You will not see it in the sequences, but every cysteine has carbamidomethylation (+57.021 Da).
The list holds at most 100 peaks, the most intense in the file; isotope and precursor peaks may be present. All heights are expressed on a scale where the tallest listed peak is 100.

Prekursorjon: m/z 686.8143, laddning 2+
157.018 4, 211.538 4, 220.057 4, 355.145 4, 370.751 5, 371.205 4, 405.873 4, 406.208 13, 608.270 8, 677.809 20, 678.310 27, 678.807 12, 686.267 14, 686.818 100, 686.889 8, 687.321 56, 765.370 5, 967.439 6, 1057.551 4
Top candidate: RPHASTDSDSSGR
Confidence: tentative
Measured neutral mass: 1371.614 Da
What each peak is:
y4 406.208
y6 608.270
p-H2O 2+ 677.809
p-NH3 2+ 678.310
p-NH3 2+ M+1 678.807
p 2+ 686.818
p 2+ M+1 687.321
b7 765.370
b9 967.439

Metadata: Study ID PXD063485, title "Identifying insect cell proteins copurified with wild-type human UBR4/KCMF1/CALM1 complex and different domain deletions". The sample comes from Trichoplusia ni. The sample: strain: High Five cells; material: purified recombinant human UBR4/KCMF1/CALM1 complex with copurified insect proteins; extract: HisTrap affinity and size-exclusion purification. Proteolysis: trypsin. Instrument: Orbitrap Exploris 480 (fragmentation by HCD).